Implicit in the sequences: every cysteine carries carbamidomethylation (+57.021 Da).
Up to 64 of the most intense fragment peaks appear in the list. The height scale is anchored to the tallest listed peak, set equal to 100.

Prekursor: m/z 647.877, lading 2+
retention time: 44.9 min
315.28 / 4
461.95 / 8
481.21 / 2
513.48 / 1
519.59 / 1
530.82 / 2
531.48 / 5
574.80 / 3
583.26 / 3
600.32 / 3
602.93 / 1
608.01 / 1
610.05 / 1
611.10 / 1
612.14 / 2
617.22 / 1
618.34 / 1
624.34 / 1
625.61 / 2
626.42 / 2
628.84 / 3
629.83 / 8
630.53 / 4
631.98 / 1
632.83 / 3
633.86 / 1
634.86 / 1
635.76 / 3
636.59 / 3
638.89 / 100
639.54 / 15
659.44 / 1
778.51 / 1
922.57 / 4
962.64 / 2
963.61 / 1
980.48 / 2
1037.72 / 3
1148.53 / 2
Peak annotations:
638.89  precursor-H2O 2+
461.95  y9 2+
531.48  y5
630.53  b6
922.57  y9
1037.72  y10
612.14  b6-H2O
Match: EQDGSLK(+6.02)PLPAK(+6.02) [99%]
Formula: C44[13C]12H95N15O19
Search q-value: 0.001
Organism: Saccharomyces cerevisiae

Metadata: The specimen is from Saccharomyces cerevisiae. Proteins were proteolysed with trypsin. MS/MS acquired on LTQ Orbitrap. Fragments were measured at unit resolution, so match them within 0.5 m/z.